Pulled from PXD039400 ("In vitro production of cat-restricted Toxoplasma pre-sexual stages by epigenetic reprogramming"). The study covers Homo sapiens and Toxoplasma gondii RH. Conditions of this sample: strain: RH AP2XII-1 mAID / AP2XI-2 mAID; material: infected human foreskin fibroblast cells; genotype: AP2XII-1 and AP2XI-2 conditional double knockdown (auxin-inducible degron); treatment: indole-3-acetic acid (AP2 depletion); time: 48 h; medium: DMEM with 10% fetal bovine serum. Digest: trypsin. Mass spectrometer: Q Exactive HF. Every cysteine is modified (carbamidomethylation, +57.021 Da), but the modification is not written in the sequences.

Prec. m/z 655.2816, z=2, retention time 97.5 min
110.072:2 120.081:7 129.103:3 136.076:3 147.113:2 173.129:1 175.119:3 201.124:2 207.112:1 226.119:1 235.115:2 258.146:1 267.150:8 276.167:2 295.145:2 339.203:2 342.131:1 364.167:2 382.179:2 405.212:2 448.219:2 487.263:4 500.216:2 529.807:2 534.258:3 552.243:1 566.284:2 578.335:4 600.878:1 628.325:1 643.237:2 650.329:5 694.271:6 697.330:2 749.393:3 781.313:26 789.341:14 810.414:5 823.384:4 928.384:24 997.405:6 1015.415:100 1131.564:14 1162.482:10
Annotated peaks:
175.119  y1
276.167  y2
405.212  y3
534.258  y4
781.313  y6
928.384  y7
1015.415  y8
1162.482  y9
295.145  b2
382.179  b3
997.405  y8-H2O
364.167  b3-H2O
267.150  a2
120.081  immonium F
Possible peptides:
- FFSFSCEETR	0.99
Elemental formula: C58H80N14O19S; Monoisotopic mass: 1308.5445 Da; Precursor error: +3.2 ppm; Matched intensity: 68%; Cleavages seen: 8 of 9; Protein match: TLC domain protein (BN1205_103600, B9QJK9); Taxon: Toxoplasma gondii; Order taken from the database: S5-C6